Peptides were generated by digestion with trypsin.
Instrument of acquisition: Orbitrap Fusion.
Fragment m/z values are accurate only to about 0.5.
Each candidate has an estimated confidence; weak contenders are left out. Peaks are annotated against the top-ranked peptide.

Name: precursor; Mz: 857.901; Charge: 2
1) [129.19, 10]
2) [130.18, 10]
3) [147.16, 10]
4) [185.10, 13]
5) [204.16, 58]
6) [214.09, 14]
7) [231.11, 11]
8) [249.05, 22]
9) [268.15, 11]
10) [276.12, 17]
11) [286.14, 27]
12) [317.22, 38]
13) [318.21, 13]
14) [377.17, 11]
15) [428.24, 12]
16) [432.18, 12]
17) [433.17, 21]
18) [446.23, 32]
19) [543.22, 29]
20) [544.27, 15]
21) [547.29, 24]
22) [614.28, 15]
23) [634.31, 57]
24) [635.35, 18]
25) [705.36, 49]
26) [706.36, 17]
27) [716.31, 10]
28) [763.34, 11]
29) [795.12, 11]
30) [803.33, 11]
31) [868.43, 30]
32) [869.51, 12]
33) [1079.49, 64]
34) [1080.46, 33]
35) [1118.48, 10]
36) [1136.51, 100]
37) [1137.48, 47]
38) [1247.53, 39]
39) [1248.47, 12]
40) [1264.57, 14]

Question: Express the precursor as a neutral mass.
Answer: Applying (m/z − 1.00728) × 2 yields 1713.787 Da.

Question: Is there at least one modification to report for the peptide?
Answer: Yes, list oxidation on M4.

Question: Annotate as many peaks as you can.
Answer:
* 147.16 = y1
* 204.16 = y2
* 317.22 = y3
* 446.23 = y4
* 547.29 = y5
* 634.31 = y6
* 705.36 = y7
* 868.43 = y8
* 1079.49 = y10
* 1136.51 = y11
* 1264.57 = y12
* 428.24 = y4-18
* 1118.48 = y11-18
* 1247.53 = y12-17
* 185.10 = b2-18
* 286.14 = b3-18
* 433.17 = b4-18
* 716.31 = b7-17
* 276.12 = a3
* 635.35 = y6 iso1
* 706.36 = y7 iso1
* 869.51 = y8 iso1
* 1080.46 = y10 iso1
* 1137.48 = y11 iso1
* 1248.47 = y12-17 iso1

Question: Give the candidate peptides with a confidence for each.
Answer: TTTM[Oxidation]QGPNYASTEIGK 0.99

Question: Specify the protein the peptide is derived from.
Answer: Phycocyanin, alpha subunit (Tery_5048, Q10UW8), residues 66 to 81.

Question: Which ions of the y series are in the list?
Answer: y1, y2, y3, y4, y5, y6, y7, y8, y10, y11 and y12.

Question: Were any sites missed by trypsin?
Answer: Zero missed sites.

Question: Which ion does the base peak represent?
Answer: For m/z 1136.51, the assignment is y11: the last 11 residues (GPNYASTEIGK), charge 1+.